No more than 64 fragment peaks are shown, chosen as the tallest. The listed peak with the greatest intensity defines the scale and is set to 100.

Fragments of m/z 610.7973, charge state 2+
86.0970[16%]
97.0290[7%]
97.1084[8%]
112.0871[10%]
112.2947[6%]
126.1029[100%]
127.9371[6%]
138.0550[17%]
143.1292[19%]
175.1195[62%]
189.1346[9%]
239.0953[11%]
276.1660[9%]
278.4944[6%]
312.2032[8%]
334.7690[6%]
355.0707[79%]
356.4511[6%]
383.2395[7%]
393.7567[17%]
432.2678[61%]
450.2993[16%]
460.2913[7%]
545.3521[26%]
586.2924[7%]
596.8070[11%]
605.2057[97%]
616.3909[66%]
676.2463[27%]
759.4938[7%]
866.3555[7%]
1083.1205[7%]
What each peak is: nothing assigned
Sequence: unassigned

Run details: Enzyme: trypsin. MS/MS acquired on Q Exactive Plus. Fragment peaks have been charge-reduced to 1+ wherever their charge could be determined.